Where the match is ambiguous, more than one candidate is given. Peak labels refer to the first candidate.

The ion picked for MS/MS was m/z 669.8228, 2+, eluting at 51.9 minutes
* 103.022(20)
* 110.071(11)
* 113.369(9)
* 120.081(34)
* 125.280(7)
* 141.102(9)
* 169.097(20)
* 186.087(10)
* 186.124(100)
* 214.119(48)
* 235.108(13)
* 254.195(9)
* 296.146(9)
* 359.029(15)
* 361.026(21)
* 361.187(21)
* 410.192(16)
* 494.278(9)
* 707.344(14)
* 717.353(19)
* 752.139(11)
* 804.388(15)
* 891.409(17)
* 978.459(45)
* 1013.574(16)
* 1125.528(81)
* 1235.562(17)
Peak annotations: 717.353 y7; 804.388 y8; 891.409 y9; 978.459 y10; 1125.528 y11; 214.119 b2; 361.187 b3; 186.124 a2; 235.108 internal FS; 120.081 Imm-F
Peptide: NVFSSSGTSFSGR(+6)
Confidence: probable
Other candidates: n/a
PTMs: a heavy SILAC label on R13 | Chemical formula: C50[13C]6H85N17O21 | Cleavages seen: 5 of 12 | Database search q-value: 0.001 | Protein match: Nuclear pore complex protein Nup153 (NUP153, P49790) | Residues the ladder does not order: N1-V2, G7-R13

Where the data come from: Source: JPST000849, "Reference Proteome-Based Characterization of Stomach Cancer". Organism of origin: Homo sapiens. Proteolysis was carried out with trypsin. MS instrument: Q Exactive | fragmentation: HCD.